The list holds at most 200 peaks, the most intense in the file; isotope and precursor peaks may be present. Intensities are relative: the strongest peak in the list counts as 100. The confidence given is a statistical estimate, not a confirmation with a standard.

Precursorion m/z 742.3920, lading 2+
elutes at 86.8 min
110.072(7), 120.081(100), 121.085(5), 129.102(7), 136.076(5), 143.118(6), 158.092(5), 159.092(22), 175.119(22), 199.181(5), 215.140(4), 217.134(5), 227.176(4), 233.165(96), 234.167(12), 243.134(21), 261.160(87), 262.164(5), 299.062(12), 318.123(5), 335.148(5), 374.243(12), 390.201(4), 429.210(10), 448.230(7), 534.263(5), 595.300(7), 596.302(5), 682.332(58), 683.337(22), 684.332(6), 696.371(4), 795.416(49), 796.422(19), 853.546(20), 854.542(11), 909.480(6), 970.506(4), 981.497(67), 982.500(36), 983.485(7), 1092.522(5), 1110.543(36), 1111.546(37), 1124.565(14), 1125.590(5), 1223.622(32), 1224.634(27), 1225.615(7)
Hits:
- FLLEWLSFLC(cam)R 0.99
Modified residues: carbamidomethylation on C10; Elemental formula: C72H106N16O16S; Calculated mass: 1482.7693 Da; Precursor mass error: +0.1 ppm; Share of listed intensity explained: 86%; Cleavages seen: 9 of 10; From protein: tRNA-dihydrouridine(47) synthase [NAD(P)(+)]-like (DUS3L, Q96G46); Protein positions: 574-584; Organism: Homo sapiens; Measured neutral mass: 1482.769 Da
Explained peaks:
175.119,y1
335.148,y2
448.230,y3
595.300,y4
682.332,y5
795.416,y6
981.497,y7
1110.543,y8
1223.622,y9
261.160,b2
374.243,b3
158.092,y1-NH3
318.123,y2-NH3
1092.522,y8-H2O
233.165,a2
199.181,int LL-CO
215.140,int LE-CO
227.176,int LL
243.134,int LE
429.210,int LEW
120.081,imm(F)
159.092,imm(W)
121.085,imm(F) iso1
234.167,a2 iso1
262.164,b2 iso1
596.302,y4 iso1
683.337,y5 iso1
796.422,y6 iso1
982.500,y7 iso1
1111.546,y8 iso1
1224.634,y9 iso1

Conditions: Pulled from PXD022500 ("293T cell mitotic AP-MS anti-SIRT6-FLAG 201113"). Organism(s): Homo sapiens. Conditions of this sample: strain: HEK293T; material: cells; treatment: paclitaxel (mitotic arrest); time: mitosis; medium: DMEM with 10% fetal bovine serum; extract: anti-FLAG immunoprecipitation, in-gel digest. The proteins were cleaved with trypsin. Run on Q Exactive HF, fragmented with HCD.